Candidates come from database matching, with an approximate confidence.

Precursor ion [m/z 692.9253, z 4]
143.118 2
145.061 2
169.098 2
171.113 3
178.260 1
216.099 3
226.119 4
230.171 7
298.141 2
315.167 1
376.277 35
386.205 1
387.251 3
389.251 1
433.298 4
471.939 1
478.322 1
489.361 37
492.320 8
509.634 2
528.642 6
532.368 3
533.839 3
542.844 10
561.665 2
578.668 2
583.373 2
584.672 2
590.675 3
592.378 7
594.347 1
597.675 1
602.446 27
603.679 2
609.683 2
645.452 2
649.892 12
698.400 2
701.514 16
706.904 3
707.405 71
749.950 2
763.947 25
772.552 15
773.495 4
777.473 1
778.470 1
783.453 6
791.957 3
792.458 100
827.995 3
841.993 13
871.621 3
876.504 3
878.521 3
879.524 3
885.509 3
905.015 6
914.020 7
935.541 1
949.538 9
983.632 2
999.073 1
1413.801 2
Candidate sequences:
- [TMT6plex]-K[TMT6plex]GEPITVDDLGVSGAVAVLLK[TMT6plex] | confident, 99%
Modified residues: a TMT 6/10/11-plex tag on the N-terminus, a TMT 6/10/11-plex tag on K1 and a TMT 6/10/11-plex tag on K21
Precursor error: +1.9 ppm
Share of listed intensity explained: 87%
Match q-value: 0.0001
Observed mass: 2767.672 Da
Marked peaks: b11++ = 792.458 | b9++ = 707.405 | y2+ = 489.361 | y1+ = 376.277 | y3+ = 602.446 | b10++ = 763.947 | y4+ = 701.514 | y5+ = 772.552 | b12++ = 841.993 | b8++ = 649.892 | b6++ = 542.844 | b15++ = 949.538 | b5++ = 492.320 | b7++ = 592.378 | b14++ = 914.020 | intact tag = 230.171 | b14-H2O++ = 905.015 | b11-H2O++ = 783.453 | b3+ = 773.495 | b13++ = 885.509 | y6+ = 871.621 | b3++ = 387.251 | b6-H2O++ = 533.839 | b13-H2O++ = 876.504 | SGA internal = 216.099 | LG internal = 171.113 | b9-H2O++ = 698.400 | b5+ = 983.632 | b9+ = 1413.801 | LG-CO internal = 143.118 | b7-H2O++ = 583.373 | SG internal = 145.061 | VSGA internal = 315.167 | b16++ = 999.073

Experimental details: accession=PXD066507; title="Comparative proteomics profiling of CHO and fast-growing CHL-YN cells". Organism: Cricetulus griseus. The digestion used trypsin. Precursors were fragmented using HCD; instrument: Orbitrap Fusion Lumos.